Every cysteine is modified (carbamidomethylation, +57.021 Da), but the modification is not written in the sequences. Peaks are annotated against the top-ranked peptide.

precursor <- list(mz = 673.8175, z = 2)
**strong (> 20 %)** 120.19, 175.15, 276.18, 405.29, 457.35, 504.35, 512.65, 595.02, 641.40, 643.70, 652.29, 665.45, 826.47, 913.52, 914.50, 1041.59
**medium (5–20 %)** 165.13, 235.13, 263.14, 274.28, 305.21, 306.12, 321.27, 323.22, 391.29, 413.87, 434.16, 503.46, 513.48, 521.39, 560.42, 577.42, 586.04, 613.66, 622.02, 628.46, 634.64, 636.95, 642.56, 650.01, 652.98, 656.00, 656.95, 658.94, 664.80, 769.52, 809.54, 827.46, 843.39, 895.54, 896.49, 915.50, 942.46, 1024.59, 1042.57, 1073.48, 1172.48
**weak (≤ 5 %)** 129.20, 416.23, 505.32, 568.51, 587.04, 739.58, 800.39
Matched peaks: imm(F) 120.19; y1 175.15; y2 274.28; b2 306.12; y5^2+ 321.27; y3 405.29; y7^2+ 413.87; b3-H2O 416.23; b3 434.16; y8^2+ 457.35; y4 504.35; y4 iso1 505.32; b4 or y9^2+ 521.39; y10-H2O^2+ 586.04; y10^2+ 595.02; y5 641.40; y5 iso1 642.56; precursor-H2O^2+ 664.80; y6 769.52; y7-NH3 809.54; y7 826.47; y7 iso1 827.46; b7 843.39; y8-H2O 895.54; y8-NH3 896.49; y8 913.52; y8 iso1 914.50; b8 942.46; y9-NH3 1024.59; y9 1041.59; y9 iso1 1042.57; b9 1073.48; b10 1172.48
Putative IDs:
1. (+43.01)-DFQSGQHVMVR: 0.80
Precursor neutral mass: 1345.620 Da

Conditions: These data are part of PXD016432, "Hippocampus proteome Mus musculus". The biological source of the sample is Mus musculus. enzyme=trypsin. For these measurements the instrument was Orbitrap Fusion ETD and fragmentation was done by HCD. Fragments were measured at unit resolution, so match them within 0.5 m/z.